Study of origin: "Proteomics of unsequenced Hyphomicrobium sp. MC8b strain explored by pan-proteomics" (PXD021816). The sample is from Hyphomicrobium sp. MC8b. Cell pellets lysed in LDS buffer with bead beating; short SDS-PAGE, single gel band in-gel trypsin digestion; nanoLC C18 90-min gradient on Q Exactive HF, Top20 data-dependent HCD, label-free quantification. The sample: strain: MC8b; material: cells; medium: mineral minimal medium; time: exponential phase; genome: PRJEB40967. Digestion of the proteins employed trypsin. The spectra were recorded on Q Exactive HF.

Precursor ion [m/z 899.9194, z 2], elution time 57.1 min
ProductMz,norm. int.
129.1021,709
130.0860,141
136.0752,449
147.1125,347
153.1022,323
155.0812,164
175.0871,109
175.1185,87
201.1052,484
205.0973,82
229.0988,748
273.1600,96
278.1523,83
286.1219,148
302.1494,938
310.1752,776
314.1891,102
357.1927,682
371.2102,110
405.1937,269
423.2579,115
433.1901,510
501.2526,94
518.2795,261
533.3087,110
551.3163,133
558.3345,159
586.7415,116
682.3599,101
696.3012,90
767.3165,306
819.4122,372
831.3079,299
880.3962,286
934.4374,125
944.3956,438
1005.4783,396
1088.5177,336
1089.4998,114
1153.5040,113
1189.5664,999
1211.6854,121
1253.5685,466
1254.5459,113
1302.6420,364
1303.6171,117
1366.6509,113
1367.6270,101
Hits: {"FGPMITM[Oxidation]ADHMQIYK": "99%"}
PTMs: oxidation on M7; Error: -0.5 ppm; Matched intensity: 58%; Backbone bonds with an ion: 12 of 14; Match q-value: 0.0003; Order not shown by the fragments: F1-G2, T6-M7
Interpreted peaks: 129.1021 -> y1-H2O | 130.0860 -> y1-NH3 | 136.0752 -> Imm-Y | 147.1125 -> y1 | 205.0973 -> b2 | 286.1219 -> int. GPM | 302.1494 -> b3 | 310.1752 -> y2 | 405.1937 -> a4 | 423.2579 -> y3 | 433.1901 -> b4 | 533.3087 -> y4-H2O | 551.3163 -> y4 | 682.3599 -> y5 | 819.4122 -> y6 | 934.4374 -> y7 | 1005.4783 -> y8 | 1088.5177 -> y9-CH4SO | 1189.5664 -> y10-CH4SO | 1253.5685 -> y10 | 1302.6420 -> y11-CH4SO | 1366.6509 -> y11